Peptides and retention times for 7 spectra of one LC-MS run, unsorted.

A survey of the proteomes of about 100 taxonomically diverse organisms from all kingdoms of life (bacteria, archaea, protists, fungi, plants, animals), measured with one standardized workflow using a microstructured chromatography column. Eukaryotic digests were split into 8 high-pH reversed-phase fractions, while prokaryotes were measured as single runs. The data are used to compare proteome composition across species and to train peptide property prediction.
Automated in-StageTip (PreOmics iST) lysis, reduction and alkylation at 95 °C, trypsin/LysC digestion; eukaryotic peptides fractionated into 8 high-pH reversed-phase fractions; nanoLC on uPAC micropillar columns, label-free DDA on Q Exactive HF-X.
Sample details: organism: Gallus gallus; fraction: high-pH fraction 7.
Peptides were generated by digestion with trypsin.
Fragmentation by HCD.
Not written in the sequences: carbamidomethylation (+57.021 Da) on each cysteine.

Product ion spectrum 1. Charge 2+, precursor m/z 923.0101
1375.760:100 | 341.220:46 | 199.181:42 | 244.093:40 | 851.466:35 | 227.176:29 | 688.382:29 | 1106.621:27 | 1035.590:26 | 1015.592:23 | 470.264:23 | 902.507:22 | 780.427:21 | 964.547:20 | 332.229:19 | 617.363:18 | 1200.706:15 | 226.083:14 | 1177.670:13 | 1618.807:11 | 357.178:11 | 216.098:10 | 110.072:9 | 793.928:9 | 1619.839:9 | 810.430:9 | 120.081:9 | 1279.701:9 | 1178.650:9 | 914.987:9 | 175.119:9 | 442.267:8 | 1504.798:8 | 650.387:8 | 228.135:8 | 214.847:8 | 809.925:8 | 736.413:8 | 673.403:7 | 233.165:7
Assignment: IINEPTAAAIAYGLDKGK (99%)
Matched peaks:
y3 +KGK: 332.229
y6 +GLD: 617.363
y7 +Y: 780.427
y8 +A: 851.466
y9 +I: 964.547
y10 +A: 1035.590
y11 +A: 1106.621
y12 +A: 1177.670
y14 +PT: 1375.760
y14(2+): 688.382
y15 +E: 1504.798
y16(2+) +N: 809.925
b2 +II: 227.176
b3 +N: 341.220
b4 +E: 470.264
b8: 810.430
a2: 199.181
a4: 442.267
NE-CO internal: 216.098
NE-H2O internal: 226.083
IN internal: 228.135
NE internal: 244.093
INE internal: 357.178
RT (min): 121.7

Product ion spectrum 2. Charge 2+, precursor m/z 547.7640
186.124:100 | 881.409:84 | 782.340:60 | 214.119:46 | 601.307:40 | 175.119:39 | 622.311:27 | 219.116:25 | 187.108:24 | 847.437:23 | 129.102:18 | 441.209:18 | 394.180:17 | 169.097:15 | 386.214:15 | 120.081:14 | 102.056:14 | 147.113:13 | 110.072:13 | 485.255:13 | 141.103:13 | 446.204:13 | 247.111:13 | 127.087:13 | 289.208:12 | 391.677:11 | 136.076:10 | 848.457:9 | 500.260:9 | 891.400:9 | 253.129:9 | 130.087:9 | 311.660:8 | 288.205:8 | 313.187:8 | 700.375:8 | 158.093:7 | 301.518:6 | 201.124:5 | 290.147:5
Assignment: NVVCHFYR (98%)
Matched peaks:
y1 +R: 175.119
y3 +FY: 485.255
y4 +H: 622.311
y4(2+): 311.660
y5 +C: 782.340
y5(2+): 391.677
y6 +V: 881.409
y6(2+): 441.209
b2 +NV: 214.119
b3 +V: 313.187
y1-NH3: 158.093
a2: 186.124
imm H: 110.072
imm F: 120.081
imm Y: 136.076
RT (min): 56.9

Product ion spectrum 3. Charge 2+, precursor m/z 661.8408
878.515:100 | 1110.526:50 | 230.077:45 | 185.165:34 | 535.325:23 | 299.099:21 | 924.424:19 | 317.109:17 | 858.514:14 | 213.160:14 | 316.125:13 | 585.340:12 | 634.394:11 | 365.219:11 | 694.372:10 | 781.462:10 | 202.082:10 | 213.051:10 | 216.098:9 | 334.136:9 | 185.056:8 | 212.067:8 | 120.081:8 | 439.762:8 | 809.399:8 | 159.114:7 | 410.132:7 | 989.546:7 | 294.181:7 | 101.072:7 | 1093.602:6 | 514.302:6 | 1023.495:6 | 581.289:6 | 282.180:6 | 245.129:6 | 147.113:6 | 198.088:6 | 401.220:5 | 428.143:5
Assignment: DNSQPFVGLAFK (99%)
Matched peaks:
y1 +K: 147.113
y2 +F: 294.181
y3 +A: 365.219
y5 +GL: 535.325
y6 +V: 634.394
y7 +F: 781.462
y8 +P: 878.515
y8(2+): 439.762
y10 +SQ: 1093.602
b2 +DN: 230.077
b3 +S: 317.109
y9-NH3: 989.546
b2-H2O: 212.067
b2-NH3: 213.051
b3-H2O: 299.099
b4-NH3: 428.143
a2: 202.082
SQ-H2O internal: 198.088
SQ internal: 216.098
PF internal: 245.129
PFVG internal: 401.220
PFVGL internal: 514.302
PFVGLA internal: 585.340
imm Q: 101.072
imm F: 120.081
RT (min): 141.7

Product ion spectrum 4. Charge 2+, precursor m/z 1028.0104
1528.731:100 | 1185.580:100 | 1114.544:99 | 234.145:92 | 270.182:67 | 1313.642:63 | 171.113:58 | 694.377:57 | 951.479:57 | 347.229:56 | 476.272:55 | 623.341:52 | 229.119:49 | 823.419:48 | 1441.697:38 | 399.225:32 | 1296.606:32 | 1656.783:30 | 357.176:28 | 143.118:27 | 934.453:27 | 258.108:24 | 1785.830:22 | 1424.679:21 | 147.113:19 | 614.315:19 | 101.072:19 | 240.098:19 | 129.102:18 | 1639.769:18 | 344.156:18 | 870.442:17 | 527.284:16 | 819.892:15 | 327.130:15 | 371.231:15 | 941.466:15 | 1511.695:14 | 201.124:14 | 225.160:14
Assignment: GIVEQSQQAYQEAFEISK (90%)
Matched peaks:
y1 +K: 147.113
y2 +S: 234.145
y3 +I: 347.229
y4 +E: 476.272
y5 +F: 623.341
y6 +A: 694.377
y7 +E: 823.419
y8 +Q: 951.479
y9 +Y: 1114.544
y10 +A: 1185.580
y11 +Q: 1313.642
y12 +Q: 1441.697
y13 +S: 1528.731
y14 +Q: 1656.783
y15 +E: 1785.830
b2 +GI: 171.113
b3 +V: 270.182
b4 +E: 399.225
b5 +Q: 527.284
b6 +S: 614.315
b9 +QQA: 941.466
y1-H2O: 129.102
y8-NH3: 934.453
y11-NH3: 1296.606
y12-NH3: 1424.679
y13-NH3: 1511.695
y14-NH3: 1639.769
y14-H2O(2+): 819.892
a2: 143.118
a4: 371.231
IS internal: 201.124
VE internal: 229.119
EQ-H2O internal: 240.098
EQ internal: 258.108
QSQ internal: 344.156
VEQ internal: 357.176
imm Q: 101.072
RT (min): 137.9

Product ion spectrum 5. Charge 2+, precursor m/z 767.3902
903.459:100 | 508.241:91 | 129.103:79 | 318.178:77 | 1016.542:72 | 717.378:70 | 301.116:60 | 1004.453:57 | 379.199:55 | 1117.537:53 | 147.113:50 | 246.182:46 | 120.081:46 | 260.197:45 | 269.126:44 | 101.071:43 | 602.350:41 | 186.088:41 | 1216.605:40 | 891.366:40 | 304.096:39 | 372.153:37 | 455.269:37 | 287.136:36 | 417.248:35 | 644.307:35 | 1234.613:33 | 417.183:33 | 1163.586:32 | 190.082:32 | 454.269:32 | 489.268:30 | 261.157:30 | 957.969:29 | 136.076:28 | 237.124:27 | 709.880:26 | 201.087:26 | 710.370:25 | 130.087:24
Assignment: DRDEFPMILVGNK (99%)
Matched peaks:
y1 +K: 147.113
y2 +N: 261.157
y3 +G: 318.178
y4 +V: 417.248
y12(2+): 709.880
b7: 891.366
b8 +I: 1004.453
b9 +L: 1117.537
b10 +V: 1216.605
y1-H2O: 129.103
y1-NH3: 130.087
b6-NH3(2+): 372.153
PMIL internal: 455.269
imm F: 120.081
RT (min): 140.0

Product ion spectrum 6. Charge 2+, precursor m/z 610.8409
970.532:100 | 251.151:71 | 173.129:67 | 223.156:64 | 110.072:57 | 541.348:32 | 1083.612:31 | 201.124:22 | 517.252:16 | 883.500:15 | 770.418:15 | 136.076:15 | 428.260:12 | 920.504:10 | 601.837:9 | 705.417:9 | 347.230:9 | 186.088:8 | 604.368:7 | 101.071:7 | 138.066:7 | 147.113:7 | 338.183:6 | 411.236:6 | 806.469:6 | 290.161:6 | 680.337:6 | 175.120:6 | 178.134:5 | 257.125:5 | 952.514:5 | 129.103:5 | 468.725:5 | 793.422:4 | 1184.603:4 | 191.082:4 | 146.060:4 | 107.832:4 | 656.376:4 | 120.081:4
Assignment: HLSINDLPVGR (99%)
Matched peaks:
y1 +R: 175.120
y4 +PVG: 428.260
y5 +L: 541.348
y6 +D: 656.376
y7 +N: 770.418
y8 +I: 883.500
y9 +S: 970.532
y10 +L: 1083.612
b2 +HL: 251.151
b3 +S: 338.183
b6 +IND: 680.337
b7 +L: 793.422
y4-NH3: 411.236
y9-H2O: 952.514
a2: 223.156
precursor-H2O(2+): 601.837
LS-CO internal: 173.129
LS internal: 201.124
imm H: 110.072
RT (min): 102.4

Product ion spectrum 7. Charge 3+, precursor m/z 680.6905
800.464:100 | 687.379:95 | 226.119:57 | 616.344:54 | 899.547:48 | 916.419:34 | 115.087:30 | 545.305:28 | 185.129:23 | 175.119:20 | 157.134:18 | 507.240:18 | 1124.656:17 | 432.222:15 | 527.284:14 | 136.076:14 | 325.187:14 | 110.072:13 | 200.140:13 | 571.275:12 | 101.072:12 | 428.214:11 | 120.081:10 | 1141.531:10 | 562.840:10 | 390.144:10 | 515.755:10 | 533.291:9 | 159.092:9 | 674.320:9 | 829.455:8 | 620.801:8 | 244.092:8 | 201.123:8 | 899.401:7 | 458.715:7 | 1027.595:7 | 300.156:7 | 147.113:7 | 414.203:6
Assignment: LADQVM[+15.9949]QNPQVLAALQER (99%)
Matched peaks:
y1 +R: 175.119
y3 +QE: 432.222
y4 +L: 545.305
y5 +A: 616.344
y6 +A: 687.379
y7 +L: 800.464
y9 +QV: 1027.595
y10 +P: 1124.656
b2 +LA: 185.129
b3 +D: 300.156
b4 +Q: 428.214
b5 +V: 527.284
b6 +M[+15.9949]: 674.320
b8 +QN: 916.419
b10 +PQ: 1141.531
b8-NH3: 899.401
a2: 157.134
PQ internal: 226.119
DQ internal: 244.092
PQV internal: 325.187
M[+15.9949]QN internal: 390.144
imm Q: 101.072
RT (min): 126.9